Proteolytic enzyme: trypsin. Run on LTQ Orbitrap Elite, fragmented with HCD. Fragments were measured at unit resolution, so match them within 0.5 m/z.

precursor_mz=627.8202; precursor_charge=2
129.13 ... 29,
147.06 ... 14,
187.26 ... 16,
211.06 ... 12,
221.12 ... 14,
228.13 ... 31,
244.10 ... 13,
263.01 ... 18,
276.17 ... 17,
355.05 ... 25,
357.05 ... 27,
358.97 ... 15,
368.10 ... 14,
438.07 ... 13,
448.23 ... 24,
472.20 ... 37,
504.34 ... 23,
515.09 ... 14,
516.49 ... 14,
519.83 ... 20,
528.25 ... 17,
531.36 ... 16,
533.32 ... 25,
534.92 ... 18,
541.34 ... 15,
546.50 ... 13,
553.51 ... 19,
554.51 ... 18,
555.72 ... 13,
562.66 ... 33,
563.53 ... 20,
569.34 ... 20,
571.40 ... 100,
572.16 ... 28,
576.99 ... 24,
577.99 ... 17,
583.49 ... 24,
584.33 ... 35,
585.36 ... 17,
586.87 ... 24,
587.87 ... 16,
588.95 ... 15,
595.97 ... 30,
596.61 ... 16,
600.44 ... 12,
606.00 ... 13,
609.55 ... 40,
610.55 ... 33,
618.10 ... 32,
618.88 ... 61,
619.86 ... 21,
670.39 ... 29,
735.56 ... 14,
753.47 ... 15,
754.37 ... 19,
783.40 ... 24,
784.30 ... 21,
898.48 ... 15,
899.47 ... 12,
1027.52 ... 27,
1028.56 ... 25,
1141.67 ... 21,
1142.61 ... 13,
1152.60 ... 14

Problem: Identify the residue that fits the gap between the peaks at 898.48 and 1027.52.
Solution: The gap is 129.04, which matches glutamate (E), residue mass 129.04.

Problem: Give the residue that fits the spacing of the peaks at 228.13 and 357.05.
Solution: Subtraction gives 128.92, which matches the residue mass of glutamate (E) (129.04).

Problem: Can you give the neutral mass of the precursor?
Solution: Mass (neutral) 1253.626 Da, computed as (m/z − 1.00728) × 2.

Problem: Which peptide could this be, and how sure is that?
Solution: INEDIHKEEK
Confidence: 0.99
Alternative assignments: nothing close

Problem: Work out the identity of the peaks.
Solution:
  129.13 y1-18
  147.06 y1
  211.06 b2-17
  228.13 b2
  276.17 y2
  357.05 b3
  472.20 b4
  533.32 y4
  571.40 y9^2
  618.88 precursor-18^2
  670.39 y5
  783.40 y6
  898.48 y7
  1027.52 y8
  1141.67 y9
  1142.61 y9 M+1

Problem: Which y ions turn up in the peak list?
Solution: y1, y2, y4, y5, y6, y7, y8 and y9.